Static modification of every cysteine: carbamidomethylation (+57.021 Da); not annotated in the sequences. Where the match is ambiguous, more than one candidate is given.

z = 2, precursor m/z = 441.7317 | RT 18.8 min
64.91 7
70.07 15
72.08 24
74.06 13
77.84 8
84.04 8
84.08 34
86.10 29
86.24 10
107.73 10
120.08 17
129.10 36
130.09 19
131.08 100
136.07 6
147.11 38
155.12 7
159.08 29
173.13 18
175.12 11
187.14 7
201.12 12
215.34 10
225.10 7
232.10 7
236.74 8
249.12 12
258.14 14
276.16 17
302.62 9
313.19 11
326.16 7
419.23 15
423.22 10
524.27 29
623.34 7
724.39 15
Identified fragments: 147.11 [y1], 276.16 [y2], 423.22 [y3], 524.27 [y4], 623.34 [y5], 724.39 [y6], 159.08 [b2], 129.10 [y1-H2O], 130.09 [y1-NH3], 258.14 [y2-H2O], 131.08 [a2], 173.13 [internal TV-CO], 201.12 [internal TV], 249.12 [internal TF], 72.08 [imm. V], 74.06 [imm. T], 84.04 [imm. E-H2O], 84.08 [imm. K-NH3], 120.08 [imm. F]
Candidate sequences:
#1 SATVTFEK - 0.99
Calculated mass: 881.4494 Da | Explained intensity: 71% | From protein: RRM domain-containing protein (ASPBRDRAFT_43218, A0A1L9UJI4) | Protein positions: 48-55 | Neutral mass: 881.449 Da

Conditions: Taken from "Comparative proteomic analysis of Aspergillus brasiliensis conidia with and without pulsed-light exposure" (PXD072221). Sampled organism(s): Aspergillus brasiliensis CBS 101740. Recorded for this sample: strain: CBS 101740; material: conidia; treatment: pulsed light; dose: 1.24 J/cm2. Digestion: trypsin. The instrument in this experiment was Q Exactive HF.